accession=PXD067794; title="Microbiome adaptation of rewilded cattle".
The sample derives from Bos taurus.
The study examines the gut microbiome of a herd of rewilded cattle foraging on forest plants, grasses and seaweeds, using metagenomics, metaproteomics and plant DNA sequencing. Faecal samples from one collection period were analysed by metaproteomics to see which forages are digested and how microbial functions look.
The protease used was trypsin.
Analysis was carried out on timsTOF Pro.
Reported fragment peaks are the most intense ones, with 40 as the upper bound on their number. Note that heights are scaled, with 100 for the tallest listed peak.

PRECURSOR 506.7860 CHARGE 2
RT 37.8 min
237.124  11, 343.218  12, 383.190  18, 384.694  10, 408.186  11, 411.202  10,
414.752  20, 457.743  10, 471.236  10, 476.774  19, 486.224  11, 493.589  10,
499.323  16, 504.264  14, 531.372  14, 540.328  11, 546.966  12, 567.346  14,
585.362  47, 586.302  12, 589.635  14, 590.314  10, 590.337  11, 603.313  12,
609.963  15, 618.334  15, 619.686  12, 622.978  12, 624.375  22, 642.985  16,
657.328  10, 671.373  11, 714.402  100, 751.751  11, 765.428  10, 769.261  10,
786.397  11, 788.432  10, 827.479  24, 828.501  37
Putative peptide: ANLEEVLPK [strong]
Chemical formula: C45H77N11O15
Monoisotopic mass: 1011.5601 Da
Precursor error: -2.6 ppm
Share of listed intensity explained: 28%
Bonds covered: 3 of 8
Source protein: long-chain-fatty-acid--CoA ligase (SLC27A5, A6QM10)
Organism: Bos taurus
Measured neutral mass: 1011.557 Da
Fragment ions: y(5) 585.362, y(6) 714.402, y(7) 827.479, y(5)-H2O 567.346